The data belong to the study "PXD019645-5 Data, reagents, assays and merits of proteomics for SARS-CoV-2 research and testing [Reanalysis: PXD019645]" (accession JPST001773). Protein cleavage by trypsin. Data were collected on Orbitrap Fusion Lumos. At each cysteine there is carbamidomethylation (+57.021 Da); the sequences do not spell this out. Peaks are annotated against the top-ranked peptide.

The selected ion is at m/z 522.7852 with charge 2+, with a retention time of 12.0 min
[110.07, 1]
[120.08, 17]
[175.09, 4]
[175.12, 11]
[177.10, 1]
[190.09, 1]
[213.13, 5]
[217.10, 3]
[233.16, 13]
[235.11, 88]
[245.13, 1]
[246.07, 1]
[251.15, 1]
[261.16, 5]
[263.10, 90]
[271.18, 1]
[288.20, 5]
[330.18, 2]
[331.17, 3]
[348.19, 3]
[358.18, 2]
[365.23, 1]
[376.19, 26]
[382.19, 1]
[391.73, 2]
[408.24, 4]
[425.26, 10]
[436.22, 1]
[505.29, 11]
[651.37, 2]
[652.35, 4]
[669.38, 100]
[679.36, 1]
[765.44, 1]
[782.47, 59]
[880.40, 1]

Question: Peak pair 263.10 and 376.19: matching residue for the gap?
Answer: The step is 113.09; leucine or isoleucine (L/I) has residue mass 113.08 and matches it.

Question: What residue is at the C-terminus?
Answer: It is arginine (R).

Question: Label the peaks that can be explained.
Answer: y1 +R (175.12), y2 +L (288.20), y3 +H (425.26), y5 +FP (669.38), y6 +L (782.47), y6 2+ (391.73), b2 +DF (263.10), b3 +L (376.19), y2-NH3 (271.18), y3-NH3 (408.24), y4-NH3 (505.29), y5-NH3 (652.35), y6-NH3 (765.44), b3-H2O (358.18), a2 (235.11), a3 (348.19), int FL-CO (233.16), int FP (245.13), int HL (251.15), int FL (261.16), int FPH (382.19), immonium H (110.07), immonium F (120.08)

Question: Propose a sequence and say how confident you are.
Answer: DFLFPHLR [99%]